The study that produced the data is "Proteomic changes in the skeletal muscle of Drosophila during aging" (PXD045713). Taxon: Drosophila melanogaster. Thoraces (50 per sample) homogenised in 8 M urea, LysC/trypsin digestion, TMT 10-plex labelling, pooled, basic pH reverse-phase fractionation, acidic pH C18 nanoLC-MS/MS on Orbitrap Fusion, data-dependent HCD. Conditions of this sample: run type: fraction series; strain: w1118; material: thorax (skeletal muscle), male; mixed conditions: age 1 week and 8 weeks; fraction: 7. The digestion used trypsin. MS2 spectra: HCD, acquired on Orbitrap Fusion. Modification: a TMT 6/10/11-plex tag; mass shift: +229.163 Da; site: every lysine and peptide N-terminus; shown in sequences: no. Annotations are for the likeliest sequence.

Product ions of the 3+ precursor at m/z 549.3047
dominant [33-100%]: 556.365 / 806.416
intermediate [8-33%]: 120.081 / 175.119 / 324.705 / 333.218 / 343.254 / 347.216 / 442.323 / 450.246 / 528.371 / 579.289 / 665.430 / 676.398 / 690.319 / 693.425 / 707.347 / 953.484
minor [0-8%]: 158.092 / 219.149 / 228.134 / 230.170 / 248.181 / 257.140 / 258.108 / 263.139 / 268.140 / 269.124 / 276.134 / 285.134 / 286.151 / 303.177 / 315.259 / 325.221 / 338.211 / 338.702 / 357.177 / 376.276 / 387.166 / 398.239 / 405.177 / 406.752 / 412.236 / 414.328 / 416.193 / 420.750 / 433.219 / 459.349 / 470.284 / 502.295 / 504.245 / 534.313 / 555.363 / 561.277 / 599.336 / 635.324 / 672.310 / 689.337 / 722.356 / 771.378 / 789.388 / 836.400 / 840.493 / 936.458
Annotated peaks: 175.119 -> y1; 303.177 -> y2; 450.246 -> y3; 579.289 -> y4; 707.347 -> y5; 806.416 -> y6; 953.484 -> y7; 343.254 -> b1; 442.323 -> b2; 556.365 -> b3; 693.425 -> b4; 347.216 -> b4^2+; 840.493 -> b5; 420.750 -> b5^2+; 470.284 -> b6^2+; 534.313 -> b7^2+; 158.092 -> y1-17; 286.151 -> y2-17; 433.219 -> y3-17; 561.277 -> y4-18; 689.337 -> y5-18; 690.319 -> y5-17; 789.388 -> y6-17; 936.458 -> y7-17; 676.398 -> b4-17; 338.211 -> b4-18^2+; 338.702 -> b4-17^2+; 412.236 -> b5-17^2+; 315.259 -> a1; 414.328 -> a2; 528.371 -> a3; 665.430 -> a4; 228.134 -> VQ internal; 257.140 -> HF-28 internal; 258.108 -> QE internal; 276.134 -> FQ internal; 285.134 -> HF internal; 357.177 -> VQE internal; 387.166 -> QEF-18 internal; 405.177 -> QEF internal; 504.245 -> FVQE internal; 120.081 -> imm(F); 230.170 -> intact tag
Best match: LVNHFVQEFQR 99%
Mods: only the fixed ones; Monoisotopic mass: 1644.8939 Da; Intensity explained: 87%; Backbone bonds with an ion: 10 of 10; Residues the ladder does not order: none